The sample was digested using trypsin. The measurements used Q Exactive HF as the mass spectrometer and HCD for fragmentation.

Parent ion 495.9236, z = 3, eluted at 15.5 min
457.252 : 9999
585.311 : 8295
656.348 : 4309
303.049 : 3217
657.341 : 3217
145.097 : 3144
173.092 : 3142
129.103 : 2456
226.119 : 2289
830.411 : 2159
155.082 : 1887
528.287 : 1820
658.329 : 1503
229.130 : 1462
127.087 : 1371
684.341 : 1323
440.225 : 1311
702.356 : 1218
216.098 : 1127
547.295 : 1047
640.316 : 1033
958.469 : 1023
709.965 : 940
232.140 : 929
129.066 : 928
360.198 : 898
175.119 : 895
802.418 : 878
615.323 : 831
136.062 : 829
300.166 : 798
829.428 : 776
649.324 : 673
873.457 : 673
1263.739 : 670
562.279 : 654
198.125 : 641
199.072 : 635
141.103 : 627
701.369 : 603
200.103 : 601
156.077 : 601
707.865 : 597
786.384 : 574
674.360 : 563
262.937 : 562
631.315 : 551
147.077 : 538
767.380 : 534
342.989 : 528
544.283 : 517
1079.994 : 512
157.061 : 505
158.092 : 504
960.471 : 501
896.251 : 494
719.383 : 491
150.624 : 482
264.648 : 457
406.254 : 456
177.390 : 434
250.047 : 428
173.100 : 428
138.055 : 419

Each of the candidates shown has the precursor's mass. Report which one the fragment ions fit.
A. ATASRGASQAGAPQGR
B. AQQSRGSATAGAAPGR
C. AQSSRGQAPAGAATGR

A, ATASRGASQAGAPQGR. How many b and y ions match? 17 for A, 9 for B and 5 for C.

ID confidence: very strong
Peak labels: 129.066 int GA, 145.097 a2, 155.082 b2-H2O, 158.092 y1-NH3, 173.092 b2, 175.119 y1, 200.103 int QA, 216.098 int SQ, 226.119 b3-H2O, 229.130 y4^2+, 232.140 y2, 264.648 y5^2+, 360.198 y3, 440.225 y4-NH3, 457.252 y4, 528.287 y5, 544.283 b6, 585.311 y6, 615.323 b7, 656.348 y7, 657.341 y14^2+, 674.360 a8, 684.341 b8-H2O, 702.356 b8, 707.865 y15^2+, 767.380 y8-NH3, 802.418 a9, 830.411 b9, 958.469 b11